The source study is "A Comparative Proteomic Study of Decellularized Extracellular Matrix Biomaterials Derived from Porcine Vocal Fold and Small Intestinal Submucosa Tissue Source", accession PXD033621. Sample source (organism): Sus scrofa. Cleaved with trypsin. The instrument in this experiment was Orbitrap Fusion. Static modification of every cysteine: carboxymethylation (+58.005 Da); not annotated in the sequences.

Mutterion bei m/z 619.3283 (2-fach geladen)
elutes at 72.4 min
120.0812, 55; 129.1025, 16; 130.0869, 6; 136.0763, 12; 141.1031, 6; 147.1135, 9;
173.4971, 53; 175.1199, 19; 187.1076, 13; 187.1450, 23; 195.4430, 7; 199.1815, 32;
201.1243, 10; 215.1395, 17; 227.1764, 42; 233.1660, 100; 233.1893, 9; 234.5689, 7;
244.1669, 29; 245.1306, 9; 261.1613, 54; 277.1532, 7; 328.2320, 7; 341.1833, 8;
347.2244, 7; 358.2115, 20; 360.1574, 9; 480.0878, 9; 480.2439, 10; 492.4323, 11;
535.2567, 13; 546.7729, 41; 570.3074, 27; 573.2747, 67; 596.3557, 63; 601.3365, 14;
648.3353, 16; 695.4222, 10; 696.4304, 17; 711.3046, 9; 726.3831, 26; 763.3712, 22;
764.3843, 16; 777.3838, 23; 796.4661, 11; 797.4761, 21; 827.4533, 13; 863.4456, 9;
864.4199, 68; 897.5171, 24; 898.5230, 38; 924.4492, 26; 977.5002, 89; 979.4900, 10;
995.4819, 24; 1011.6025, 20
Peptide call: LFLTM(diox)EINPK, 0.85
Formula: C56H92N12O17S
Theoretical neutral mass: 1236.6424 Da
Precursor mass error: -0.3 ppm
Explained intensity: 36%
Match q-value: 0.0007
Residues whose order the peaks leave open: L1-F2, M5-I7
Interpreted peaks: {"imm. F": 120.0812, "y1-H2O": 129.1025, "y1-NH3": 130.0869, "y1": 147.1135, "a2": 233.1660, "y2": 244.1669, "b2": 261.1613, "y3-NH3": 341.1833, "y3": 358.2115, "y6": 763.3712, "y7": 864.4199, "y8": 977.5002}